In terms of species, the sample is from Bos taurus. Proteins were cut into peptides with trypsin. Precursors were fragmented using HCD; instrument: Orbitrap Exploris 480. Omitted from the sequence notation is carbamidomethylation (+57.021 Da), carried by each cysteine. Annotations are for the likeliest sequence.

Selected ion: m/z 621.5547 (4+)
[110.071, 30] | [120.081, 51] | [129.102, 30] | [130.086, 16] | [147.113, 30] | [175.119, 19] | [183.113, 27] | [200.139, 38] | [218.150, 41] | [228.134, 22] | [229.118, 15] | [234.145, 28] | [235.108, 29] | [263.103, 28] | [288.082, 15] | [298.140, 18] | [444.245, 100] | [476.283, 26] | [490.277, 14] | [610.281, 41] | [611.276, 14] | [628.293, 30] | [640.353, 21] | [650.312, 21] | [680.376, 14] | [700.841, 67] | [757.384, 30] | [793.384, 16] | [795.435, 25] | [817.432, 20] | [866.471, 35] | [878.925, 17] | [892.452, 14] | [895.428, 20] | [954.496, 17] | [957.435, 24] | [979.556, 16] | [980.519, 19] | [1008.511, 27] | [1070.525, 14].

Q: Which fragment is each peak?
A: [(147.113, "y1"), (218.150, "y2"), (444.245, "y4"), (680.376, "y6"), (817.432, "y7"), (954.496, "y8"), (650.312, "y11^2+"), (700.841, "y12^2+"), (757.384, "y13^2+"), (878.925, "y15^2+"), (228.134, "b2"), (628.293, "b6"), (129.102, "y1-H2O"), (130.086, "y1-NH3"), (610.281, "b6-H2O"), (200.139, "a2"), (229.118, "internal-LD"), (288.082, "internal-DGD"), (298.140, "internal-PEA"), (110.071, "Imm-H")]

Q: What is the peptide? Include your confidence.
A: QVLDGDVNELTDMVHHHVPEAK, 99%

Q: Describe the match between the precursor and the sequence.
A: The calculated m/z is 621.5550, so the error is -0.6 ppm.

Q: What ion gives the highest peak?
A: The peak at m/z 444.245 is y4: the last 4 residues (PEAK), charge 1+.

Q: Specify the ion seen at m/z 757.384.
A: Assignment for m/z 757.384: y13^2+, i.e. the last 13 residues (LTDMVHHHVPEAK), charge 2+.

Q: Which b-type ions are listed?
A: b2 and b6.